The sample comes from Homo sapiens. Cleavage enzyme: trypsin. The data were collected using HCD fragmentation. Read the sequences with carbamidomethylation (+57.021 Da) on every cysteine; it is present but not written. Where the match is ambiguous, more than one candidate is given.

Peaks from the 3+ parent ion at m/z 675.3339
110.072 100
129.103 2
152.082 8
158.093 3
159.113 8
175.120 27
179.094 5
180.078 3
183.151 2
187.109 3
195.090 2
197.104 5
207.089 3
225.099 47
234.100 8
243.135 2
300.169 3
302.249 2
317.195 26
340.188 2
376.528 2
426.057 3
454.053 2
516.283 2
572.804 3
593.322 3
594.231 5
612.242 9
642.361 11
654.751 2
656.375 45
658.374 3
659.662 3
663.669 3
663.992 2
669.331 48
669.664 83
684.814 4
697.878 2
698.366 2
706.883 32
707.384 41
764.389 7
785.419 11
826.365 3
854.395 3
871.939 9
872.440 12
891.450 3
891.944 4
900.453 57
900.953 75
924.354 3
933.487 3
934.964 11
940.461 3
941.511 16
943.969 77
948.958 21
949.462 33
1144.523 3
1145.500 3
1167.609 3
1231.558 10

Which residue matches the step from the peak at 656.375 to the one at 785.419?
The step is 129.044; glutamate (E) has residue mass 129.043 and matches it.

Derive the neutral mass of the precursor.
2022.980 Da, calculated as (m/z − 1.00728) × 3.

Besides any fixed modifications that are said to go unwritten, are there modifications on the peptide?
No.

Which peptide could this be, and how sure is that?
HSGSQDEVSRGVEPLEAAR
Est. probability: 99%
Other possibilities: -

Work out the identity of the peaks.
110.072 immonium H, 158.093 y(1)-NH3, 159.113 internal-VS-CO, 175.120 y(1), 187.109 internal-VS, 197.104 a(2), 207.089 b(2)-H2O, 225.099 b(2), 243.135 internal-LE, 300.169 y(3)-NH3, 317.195 y(3), 340.188 internal-EPL, 594.231 b(6)-H2O, 612.242 b(6), 642.361 y(12)^2, 656.375 y(6), 669.331 precursor-H2O^3, 669.664 precursor-NH3^3, 684.814 b(13)^2, 697.878 y(13)-H2O^2, 698.366 y(13)-NH3^2, 706.883 y(13)^2, 707.384 y(13)^2 13C, 764.389 y(14)^2, 785.419 y(7), 871.939 y(16)^2, 872.440 y(16)^2 13C, 891.450 y(17)-H2O^2, 891.944 y(17)-NH3^2, 900.453 y(17)^2, 900.953 y(17)^2 13C, 934.964 y(18)-H2O^2, 941.511 y(9), 943.969 y(18)^2, 1167.609 y(11)-NH3

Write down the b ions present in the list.
b2, b6 and b13.